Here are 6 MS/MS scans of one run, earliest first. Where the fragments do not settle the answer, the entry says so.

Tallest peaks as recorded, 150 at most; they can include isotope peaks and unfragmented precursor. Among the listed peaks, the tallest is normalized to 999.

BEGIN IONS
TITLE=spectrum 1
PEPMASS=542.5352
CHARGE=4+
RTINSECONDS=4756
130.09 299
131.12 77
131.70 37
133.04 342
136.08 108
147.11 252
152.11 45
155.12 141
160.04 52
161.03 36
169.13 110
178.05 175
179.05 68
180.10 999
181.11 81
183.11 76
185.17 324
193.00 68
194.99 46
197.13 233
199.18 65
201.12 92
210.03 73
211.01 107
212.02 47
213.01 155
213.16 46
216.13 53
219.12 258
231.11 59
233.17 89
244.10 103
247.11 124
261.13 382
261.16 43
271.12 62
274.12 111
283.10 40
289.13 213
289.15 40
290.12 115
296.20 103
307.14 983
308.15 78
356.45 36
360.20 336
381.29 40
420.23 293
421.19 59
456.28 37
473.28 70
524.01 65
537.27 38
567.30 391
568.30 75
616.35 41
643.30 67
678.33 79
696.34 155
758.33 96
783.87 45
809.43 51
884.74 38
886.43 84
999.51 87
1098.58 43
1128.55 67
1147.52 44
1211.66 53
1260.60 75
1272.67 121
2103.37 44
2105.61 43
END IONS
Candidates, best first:
* IM[Oxidation]VIKDIEREDIEFIC[Carbamidomethyl]K: very strong
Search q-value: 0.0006
Observed mass: 2166.112 Da
Peak labels:
y1-17 130.09
C(cam) immonium 133.04
y1 147.11
b2-64 197.13
b2 261.13
y2-18 289.13
y2-17 290.12
b3-64 296.20
y2 307.14
y2 M+1 308.15
b3 360.20
y3 420.23
int(FIC[Carbamidomethyl]) 421.19
int(VIKD) 456.28
b4 473.28
y4 567.30
y4 M+1 568.30
y5-18 678.33
y5 696.34
y12^2 783.87
y6 809.43

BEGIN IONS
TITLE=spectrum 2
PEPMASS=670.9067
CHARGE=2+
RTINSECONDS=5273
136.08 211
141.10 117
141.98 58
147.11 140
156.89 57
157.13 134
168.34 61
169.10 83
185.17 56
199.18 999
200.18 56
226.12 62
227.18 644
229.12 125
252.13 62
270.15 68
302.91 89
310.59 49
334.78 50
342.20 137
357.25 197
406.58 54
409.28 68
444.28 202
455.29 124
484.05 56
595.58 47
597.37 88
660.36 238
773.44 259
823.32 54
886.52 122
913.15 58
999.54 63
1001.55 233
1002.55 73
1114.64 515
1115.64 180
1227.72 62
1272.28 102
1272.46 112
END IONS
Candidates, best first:
* IILDLISESPIK: very strong
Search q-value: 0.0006
Observed mass: 1339.799 Da
Peak labels:
y1 147.11
a2 199.18
a2 M+1 200.18
b2 227.18
int(LD) 229.12
int(ILD) 342.20
y3 357.25
y4 444.28
b4 455.29
y6 660.36
y7 773.44
y8 886.52
y9 1001.55
y9 M+1 1002.55
y10 1114.64
y10 M+1 1115.64
y11 1227.72

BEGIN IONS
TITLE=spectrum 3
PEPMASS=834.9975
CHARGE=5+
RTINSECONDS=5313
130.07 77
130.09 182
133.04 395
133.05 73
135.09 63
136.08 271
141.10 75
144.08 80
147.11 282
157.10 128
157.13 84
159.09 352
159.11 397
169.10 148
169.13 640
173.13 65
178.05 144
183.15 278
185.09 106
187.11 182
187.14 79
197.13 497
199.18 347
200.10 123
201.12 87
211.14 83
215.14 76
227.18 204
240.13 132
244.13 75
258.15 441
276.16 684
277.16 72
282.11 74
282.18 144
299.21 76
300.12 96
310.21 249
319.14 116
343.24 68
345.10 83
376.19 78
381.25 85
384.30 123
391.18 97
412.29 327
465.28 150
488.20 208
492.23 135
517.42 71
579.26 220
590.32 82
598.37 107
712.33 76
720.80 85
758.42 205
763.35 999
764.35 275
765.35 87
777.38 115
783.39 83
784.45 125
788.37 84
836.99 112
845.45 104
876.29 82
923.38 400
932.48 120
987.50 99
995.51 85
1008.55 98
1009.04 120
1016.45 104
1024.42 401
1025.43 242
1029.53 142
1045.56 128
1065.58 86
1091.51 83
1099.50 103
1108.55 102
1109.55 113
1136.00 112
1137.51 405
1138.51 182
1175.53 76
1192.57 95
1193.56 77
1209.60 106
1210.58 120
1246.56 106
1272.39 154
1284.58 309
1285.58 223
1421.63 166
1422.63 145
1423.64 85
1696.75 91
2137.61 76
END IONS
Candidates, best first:
* KGLIWWMNHMASHPVLAQC[Carbamidomethyl]DVFQHFLTC[Carbamidomethyl]PSSTDEK: very strong
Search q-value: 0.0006
Observed mass: 4169.951 Da
Peak labels:
y1-17 130.09
C(cam) immonium 133.04
b3-18^2 141.10
y1 147.11
int(PS-28) 157.10
W immonium 159.09
b2-17 169.10
int(PV-28) 169.13
int(PS) 185.09
int(LT-28) 187.14
int(PV) 197.13
int(LI-28) 199.18
int(AQ) 200.10
int(LT) 215.14
int(LI) 227.18
y2-18 258.15
y2 276.16
y2 M+1 277.16
b3-17 282.18
b3 299.21
int(PVL) 310.21
int(PVLA) 381.25
a4 384.30
y3 391.18
b4 412.29
int(PSSTD) 488.20
y4 492.23
y5 579.26
b5 598.37
y7 763.35
y7 M+1 764.35
b6 784.45
b13-17^2 788.37
y8 923.38
y9 1024.42
y9 M+1 1025.43
b8 1029.53
y10 1137.51
y10 M+1 1138.51
y11 1284.58
y11 M+1 1285.58
y12 1421.63
y12 M+1 1422.63
y12 M+2 1423.64
y14 1696.75

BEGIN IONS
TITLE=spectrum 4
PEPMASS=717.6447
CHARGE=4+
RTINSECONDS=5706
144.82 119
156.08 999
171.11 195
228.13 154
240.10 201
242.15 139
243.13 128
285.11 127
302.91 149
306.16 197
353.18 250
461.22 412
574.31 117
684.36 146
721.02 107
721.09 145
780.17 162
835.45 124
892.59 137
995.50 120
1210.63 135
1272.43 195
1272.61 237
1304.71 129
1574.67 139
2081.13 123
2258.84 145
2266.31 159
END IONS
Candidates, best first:
* EQLLEALQDLGLLQSGSISGLKIPAHH: weak
Observed mass: 2866.550 Da
Peak labels:
y1 156.08
int(LG) 171.11
b2-18 240.10
int(QL) 242.15
int(LE) 243.13
int(PAH) 306.16
b3-18 353.18
y4 461.22
y5 574.31
b6 684.36
b11 1210.63

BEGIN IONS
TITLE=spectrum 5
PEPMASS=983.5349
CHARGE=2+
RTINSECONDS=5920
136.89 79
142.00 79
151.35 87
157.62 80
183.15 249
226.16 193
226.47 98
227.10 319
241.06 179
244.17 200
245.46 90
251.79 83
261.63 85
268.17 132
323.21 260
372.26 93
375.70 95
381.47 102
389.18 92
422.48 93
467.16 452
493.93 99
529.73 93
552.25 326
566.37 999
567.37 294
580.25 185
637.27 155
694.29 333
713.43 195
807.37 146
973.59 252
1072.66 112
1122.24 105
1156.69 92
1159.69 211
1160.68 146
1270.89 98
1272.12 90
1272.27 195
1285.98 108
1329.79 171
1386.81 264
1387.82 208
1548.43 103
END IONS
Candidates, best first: no confident match
Observed mass: 1965.055 Da

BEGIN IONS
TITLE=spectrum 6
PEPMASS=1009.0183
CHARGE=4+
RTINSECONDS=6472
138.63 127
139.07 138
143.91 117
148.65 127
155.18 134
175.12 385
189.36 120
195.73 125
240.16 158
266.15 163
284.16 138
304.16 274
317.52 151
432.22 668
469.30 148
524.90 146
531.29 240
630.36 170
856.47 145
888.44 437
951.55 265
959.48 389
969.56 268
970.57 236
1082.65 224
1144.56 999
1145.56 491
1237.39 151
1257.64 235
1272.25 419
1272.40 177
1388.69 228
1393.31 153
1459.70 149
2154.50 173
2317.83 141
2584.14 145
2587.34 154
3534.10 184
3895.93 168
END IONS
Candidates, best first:
* RIAKASGATILSTLANLEGEETFEAAMLGQAEEVVQER: strong
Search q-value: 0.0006
Observed mass: 4032.044 Da
Peak labels:
y1 175.12
y4^2 266.15
y2 304.16
y3 432.22
y4 531.29
y5 630.36
y7 888.44
y8 959.48
y10 1144.56
y10 M+1 1145.56
y11 1257.64
y12 1388.69

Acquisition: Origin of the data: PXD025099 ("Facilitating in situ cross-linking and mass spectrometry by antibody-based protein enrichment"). The sample was taken from Homo sapiens. Recorded for this sample: treatment: no cross-linker; extract: anti-CCT antibody immunoprecipitation. The proteins had been digested by trypsin. Instrument = Q Exactive HF; fragmentation = HCD.